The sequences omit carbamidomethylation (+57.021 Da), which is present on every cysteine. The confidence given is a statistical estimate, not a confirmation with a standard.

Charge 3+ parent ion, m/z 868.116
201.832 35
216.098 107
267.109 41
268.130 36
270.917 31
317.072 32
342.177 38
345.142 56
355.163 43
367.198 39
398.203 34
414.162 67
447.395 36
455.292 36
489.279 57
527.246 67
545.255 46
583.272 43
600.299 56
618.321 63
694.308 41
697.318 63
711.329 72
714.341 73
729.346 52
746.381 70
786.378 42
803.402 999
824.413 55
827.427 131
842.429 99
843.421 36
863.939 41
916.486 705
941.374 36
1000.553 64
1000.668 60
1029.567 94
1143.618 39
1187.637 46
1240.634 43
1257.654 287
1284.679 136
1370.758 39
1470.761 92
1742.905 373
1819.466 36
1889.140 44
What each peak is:
| m/z | ion |
|---|---|
| 216.10 | b2 |
| 342.18 | INN internal |
| 345.14 | b3 |
| 414.16 | b4-H2O |
| 489.28 | y4 |
| 527.25 | b5-H2O |
| 545.26 | b5 |
| 600.30 | PSTSIN internal |
| 618.32 | y5 |
| 729.35 | b7-H2O |
| 746.38 | y6 |
| 786.38 | y7-NH3 |
| 803.40 | y7 |
| 842.43 | b8-H2O |
| 916.49 | y8 |
| 1029.57 | y9 |
| 1143.62 | y10 |
| 1240.63 | y11-NH3 |
| 1257.65 | y11 |
| 1742.91 | y16 |
Candidate: TNESITTIPSTSINNLIGQESNLR
P(correct): 0.99
Theoretical neutral mass: 2601.3246 Da
Cleavages seen: 12 of 23
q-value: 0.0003
Measured neutral mass: 2601.326 Da

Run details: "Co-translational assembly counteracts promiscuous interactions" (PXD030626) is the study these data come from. Source species: Saccharomyces cerevisiae. Experimental condition: material: affinity pull-down eluate. Protease: trypsin. MS instrument: Orbitrap Fusion Lumos. Fragment peaks have been charge-reduced to 1+ wherever their charge could be determined.